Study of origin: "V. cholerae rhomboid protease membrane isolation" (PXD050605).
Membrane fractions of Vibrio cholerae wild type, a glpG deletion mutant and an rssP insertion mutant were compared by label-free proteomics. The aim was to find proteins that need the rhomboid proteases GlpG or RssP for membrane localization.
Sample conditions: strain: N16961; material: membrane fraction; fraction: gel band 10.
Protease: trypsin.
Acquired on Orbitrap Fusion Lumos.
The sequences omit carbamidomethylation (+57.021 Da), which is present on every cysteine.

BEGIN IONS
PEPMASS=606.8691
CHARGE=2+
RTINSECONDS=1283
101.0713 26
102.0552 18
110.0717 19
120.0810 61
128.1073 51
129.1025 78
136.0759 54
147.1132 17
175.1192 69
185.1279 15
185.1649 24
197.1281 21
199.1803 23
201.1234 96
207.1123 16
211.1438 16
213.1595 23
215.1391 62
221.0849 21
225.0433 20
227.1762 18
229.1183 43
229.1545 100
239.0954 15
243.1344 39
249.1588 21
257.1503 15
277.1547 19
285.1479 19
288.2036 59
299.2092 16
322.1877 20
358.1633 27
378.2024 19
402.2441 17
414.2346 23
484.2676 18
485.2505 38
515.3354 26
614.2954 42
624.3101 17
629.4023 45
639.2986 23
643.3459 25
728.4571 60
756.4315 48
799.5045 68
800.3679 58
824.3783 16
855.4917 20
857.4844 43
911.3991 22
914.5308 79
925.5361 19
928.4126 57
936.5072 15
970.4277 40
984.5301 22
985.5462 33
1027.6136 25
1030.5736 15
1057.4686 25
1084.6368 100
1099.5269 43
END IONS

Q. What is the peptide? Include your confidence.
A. KGIDAVLVEIR (prob. 0.99)

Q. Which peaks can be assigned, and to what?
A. 102.06 = immonium E | 175.12 = y1 | 288.20 = y2 | 299.21 = b3 | 414.23 = b4 | 629.40 = y5 | 799.50 = y7 | 914.53 = y8 | 925.54 = b9 | 1027.61 = y9 | 1084.64 = y10

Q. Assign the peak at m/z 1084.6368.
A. What appears at m/z 1084.6368 is y10, namely the last 10 residues (GIDAVLVEIR), charge 1+.

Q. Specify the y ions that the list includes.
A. y1, y2, y5, y7, y8, y9 and y10.

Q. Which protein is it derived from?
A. Large ribosomal subunit protein bL28 (rpmB, Q9KVC8), residues 62 to 72.